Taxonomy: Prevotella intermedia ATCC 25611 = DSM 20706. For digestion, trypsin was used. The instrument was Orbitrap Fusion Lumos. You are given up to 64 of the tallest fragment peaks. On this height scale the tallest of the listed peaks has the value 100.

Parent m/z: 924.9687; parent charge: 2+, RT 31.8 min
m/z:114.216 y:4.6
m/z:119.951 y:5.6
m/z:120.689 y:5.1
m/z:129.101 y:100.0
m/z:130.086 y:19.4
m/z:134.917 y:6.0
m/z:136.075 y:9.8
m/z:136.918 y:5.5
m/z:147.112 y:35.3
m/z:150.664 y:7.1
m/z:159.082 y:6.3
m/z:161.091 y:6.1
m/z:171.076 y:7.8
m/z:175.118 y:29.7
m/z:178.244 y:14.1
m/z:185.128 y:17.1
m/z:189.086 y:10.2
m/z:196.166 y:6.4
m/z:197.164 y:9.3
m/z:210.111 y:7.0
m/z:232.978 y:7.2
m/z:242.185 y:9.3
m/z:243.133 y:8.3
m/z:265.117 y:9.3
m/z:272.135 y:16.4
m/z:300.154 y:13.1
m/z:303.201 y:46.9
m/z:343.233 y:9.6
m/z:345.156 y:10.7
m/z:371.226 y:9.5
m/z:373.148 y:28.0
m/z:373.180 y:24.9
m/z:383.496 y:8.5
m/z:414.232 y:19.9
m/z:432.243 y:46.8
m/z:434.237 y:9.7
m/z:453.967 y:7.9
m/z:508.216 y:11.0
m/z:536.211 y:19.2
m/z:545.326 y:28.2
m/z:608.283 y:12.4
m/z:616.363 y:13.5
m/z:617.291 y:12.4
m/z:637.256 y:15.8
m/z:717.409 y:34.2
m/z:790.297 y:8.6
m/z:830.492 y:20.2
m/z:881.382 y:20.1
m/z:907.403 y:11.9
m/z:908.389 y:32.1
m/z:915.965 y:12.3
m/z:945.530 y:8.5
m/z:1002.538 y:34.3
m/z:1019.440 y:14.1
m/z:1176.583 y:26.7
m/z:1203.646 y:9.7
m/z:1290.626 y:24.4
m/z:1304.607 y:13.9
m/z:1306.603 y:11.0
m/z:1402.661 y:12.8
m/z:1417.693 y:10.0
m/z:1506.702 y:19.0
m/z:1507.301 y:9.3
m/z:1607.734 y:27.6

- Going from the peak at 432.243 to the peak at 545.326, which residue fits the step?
  The peaks are 113.083 apart, matching leucine or isoleucine (L/I) with residue mass 113.084.

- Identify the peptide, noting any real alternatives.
  KITSENC(+71.04)GDLTAIEGVK
ID confidence: probable, 90%
Alternative assignments: n/a

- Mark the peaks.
  m/z 147.112: y1
m/z 303.201: y3
m/z 432.243: y4
m/z 545.326: y5
m/z 616.363: y6
m/z 717.409: y7
m/z 830.492: y8
m/z 1002.538: y10
m/z 1176.583: y11
m/z 1290.626: y12
m/z 1506.702: y14
m/z 1607.734: y15
m/z 242.185: b2
m/z 343.233: b3
m/z 1019.440: b9
m/z 617.291: b11^2
m/z 1304.607: b12
m/z 1417.693: b13
m/z 129.101: y1-H2O
m/z 130.086: y1-NH3
m/z 414.232: y4-H2O
m/z 608.283: b11-H2O^2
m/z 915.965: precursor-H2O^2
m/z 161.091: internal-TS-CO
m/z 171.076: internal-TS-H2O
m/z 185.128: internal-AI
m/z 189.086: internal-TS
m/z 243.133: internal-IE
m/z 300.154: internal-IEG

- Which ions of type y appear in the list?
  y1, y3, y4, y5, y6, y7, y8, y10, y11, y12, y14 and y15.

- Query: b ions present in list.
  b2, b3, b9, b11, b12 and b13.